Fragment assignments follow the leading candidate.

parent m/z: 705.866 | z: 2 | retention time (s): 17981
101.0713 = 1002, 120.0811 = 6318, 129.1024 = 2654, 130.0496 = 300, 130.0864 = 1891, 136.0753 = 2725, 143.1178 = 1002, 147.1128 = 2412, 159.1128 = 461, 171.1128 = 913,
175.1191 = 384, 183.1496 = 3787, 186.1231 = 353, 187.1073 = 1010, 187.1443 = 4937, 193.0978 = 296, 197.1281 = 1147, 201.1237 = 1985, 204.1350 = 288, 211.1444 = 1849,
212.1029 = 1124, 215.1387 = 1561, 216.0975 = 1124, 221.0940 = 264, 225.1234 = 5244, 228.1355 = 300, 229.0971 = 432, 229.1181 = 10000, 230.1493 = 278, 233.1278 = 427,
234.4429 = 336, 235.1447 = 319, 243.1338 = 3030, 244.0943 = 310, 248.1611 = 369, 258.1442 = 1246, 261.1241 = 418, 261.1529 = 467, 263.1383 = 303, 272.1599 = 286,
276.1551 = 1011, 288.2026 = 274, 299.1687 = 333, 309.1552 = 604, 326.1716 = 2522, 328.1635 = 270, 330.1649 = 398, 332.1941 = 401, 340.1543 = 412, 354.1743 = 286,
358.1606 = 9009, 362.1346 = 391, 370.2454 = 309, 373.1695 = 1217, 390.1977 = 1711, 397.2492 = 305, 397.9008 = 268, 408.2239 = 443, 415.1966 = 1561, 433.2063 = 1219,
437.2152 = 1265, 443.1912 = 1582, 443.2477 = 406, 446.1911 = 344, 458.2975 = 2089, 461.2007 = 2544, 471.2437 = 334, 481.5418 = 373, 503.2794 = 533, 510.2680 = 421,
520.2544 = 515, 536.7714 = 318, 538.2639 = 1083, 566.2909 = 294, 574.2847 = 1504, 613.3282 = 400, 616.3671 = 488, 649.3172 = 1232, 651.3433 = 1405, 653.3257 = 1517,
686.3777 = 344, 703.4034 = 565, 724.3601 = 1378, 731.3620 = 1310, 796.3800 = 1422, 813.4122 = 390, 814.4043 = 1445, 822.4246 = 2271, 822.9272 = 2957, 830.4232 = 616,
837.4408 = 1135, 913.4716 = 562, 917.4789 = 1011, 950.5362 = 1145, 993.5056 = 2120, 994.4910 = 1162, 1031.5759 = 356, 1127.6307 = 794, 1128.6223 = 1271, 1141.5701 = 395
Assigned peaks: {"y(1)": 147.1128, "y(2)": 261.1529, "y(3)": 408.2239, "y(5)": 566.2909, "y(6)": 653.3257, "y(7)": 724.3601, "y(8)": 837.4408, "y(9)": 950.5362, "b(3)": 362.1346, "b(4)": 461.2007, "b(5)": 574.2847, "y(1)-18": 129.1024, "y(1)-17": 130.0864, "y(7)-17^2+": 354.1743, "y(10)-18": 1031.5759, "b(4)-18": 443.1912, "a(4)": 433.2063, "internal-ASG": 216.0975, "internal-LAS": 272.1599, "immonium Q": 101.0713, "immonium F": 120.0811, "immonium Y": 136.0753}
First choice: (-17.03)-QYSVLLASGTFNK
Probability: 99%
Lower-ranked matches: none
PTMs: cyclisation to pyroglutamate on the N-terminus
Chemical formula: C65H99N15O20
Calculated monoisotopic mass: 1409.7191 Da
Bonds covered: 9 of 12
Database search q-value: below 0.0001
From protein: Expressed protein (TRIADDRAFT_63614, B3RN48)
Protein positions: 24-36
Neutral mass: 1409.717 Da
Probably co-isolated: AVAGVNTPYIPIDVSASPLTK (3+, m/z 705.06): b(2) 171.1128, y(2) 248.1611, b(4) 299.1687, y(4) 458.2975, b(7) 613.3282, y(6) 616.3671, y(11) 1127.6307

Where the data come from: Sample species: Trichoplax sp. H2. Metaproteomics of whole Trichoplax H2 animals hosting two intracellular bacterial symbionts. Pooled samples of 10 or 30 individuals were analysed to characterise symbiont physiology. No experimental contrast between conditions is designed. Sample details: material: whole animals. Peptides were produced with trypsin as the protease. Spectra from Q Exactive, fragmentation method HCD.